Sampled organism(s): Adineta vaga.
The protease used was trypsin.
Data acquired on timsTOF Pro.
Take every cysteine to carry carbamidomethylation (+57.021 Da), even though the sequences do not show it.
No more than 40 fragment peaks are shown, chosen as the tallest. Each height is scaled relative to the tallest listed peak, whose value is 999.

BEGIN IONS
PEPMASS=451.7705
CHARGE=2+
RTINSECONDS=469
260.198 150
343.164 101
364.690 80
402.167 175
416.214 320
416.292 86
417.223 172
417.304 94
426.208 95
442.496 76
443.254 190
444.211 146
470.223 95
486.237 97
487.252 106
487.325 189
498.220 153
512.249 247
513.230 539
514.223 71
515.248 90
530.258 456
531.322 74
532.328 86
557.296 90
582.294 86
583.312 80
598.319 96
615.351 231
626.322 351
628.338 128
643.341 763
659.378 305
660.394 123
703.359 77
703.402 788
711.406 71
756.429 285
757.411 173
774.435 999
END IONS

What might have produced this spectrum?
KATDNILK, very high

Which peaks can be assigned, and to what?
y2 (260.198), internal DNI (343.164), b4 (416.214), parent-NH3^2+ (443.254), internal TDNI (444.211), y4 (487.325), b5-H2O (512.249), b5-NH3 (513.230), b5 (530.258), a6 (615.351), b6-NH3 (626.322), b6 (643.341), y6 (703.402), b7 (756.429), y7-NH3 (757.411), y7 (774.435)

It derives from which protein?
Myosin heavy chain (EDS130_LOCUS11407, A0A814BX04, Adineta ricciae), residues 741 to 748; the same sequence is also encoded elsewhere (other genes: 9).